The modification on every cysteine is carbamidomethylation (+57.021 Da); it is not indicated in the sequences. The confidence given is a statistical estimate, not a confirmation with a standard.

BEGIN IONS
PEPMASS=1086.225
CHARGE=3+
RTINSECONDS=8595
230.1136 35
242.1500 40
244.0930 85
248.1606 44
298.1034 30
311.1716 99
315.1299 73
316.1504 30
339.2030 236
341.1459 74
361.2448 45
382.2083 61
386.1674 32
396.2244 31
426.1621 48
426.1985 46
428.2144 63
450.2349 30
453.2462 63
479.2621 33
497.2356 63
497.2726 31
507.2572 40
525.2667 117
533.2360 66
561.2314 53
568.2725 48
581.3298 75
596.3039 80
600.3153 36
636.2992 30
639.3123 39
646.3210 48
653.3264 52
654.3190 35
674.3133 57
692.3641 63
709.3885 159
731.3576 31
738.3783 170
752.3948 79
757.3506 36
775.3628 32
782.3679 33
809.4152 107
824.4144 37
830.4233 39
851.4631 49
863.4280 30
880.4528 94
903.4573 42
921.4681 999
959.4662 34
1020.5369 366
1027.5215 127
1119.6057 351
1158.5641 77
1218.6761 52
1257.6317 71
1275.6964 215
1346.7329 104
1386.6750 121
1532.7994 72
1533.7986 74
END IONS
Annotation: 921.4681 = y8, 1020.5369 = y9, 1119.6057 = y10, 339.2030 = int. PIQ, 1275.6964 = y12, 738.3783 = b7, 709.3885 = y6, 1027.5215 = b10, 1386.6750 = b13, 525.2667 = b5, 809.4152 = b8, 1346.7329 = y13, 311.1716 = int. PNV, 880.4528 = b9, 244.0930 = int. QD, 596.3039 = int. PIQGEA, 1158.5641 = b11, 581.3298 = y5, 341.1459 = int. QDP, 1533.7986 = y15 M+1, 315.1299 = int. QGE, 1532.7994 = y15, 1257.6317 = b12, 453.2462 = int. PNVAA, 428.2144 = b4, 692.3641 = y6-NH3, 382.2083 = int. PNVA, 674.3133 = int. PDQGYL, 561.2314 = int. PDQGY, 1218.6761 = y11, 426.1985 = int. DPNV, 361.2448 = y3, 248.1606 = y2, 903.4573 = y8-H2O, 242.1500 = int. LQ, 507.2572 = b5-H2O, 639.3123 = b6, 824.4144 = y7, 600.3153 = int. PNVAAF, 386.1674 = int. QGEA, 497.2726 = a5, 396.2244 = int. PIQG, 863.4280 = b9-NH3
Peptide: ALQDPNVAAFMVEPIQGEAGVVVPDQGYLTK (0.99)
PTMs: none | Molecular formula: C146H230N36O46S | Share of listed intensity explained: 85% | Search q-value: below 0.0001 | Protein's organism: Dicentrarchus labrax | Precursor neutral mass: 3255.653 Da | Residues the ladder does not order: A1-D4, P14-Q16, G17-E18, G27-Y28, T30-K31

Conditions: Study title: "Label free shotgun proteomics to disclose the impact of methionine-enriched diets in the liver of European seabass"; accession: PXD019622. The origin of the sample is Dicentrarchus labrax. The sample: material: liver; time: 85 days of feeding. The protease here was trypsin. Run on Q Exactive.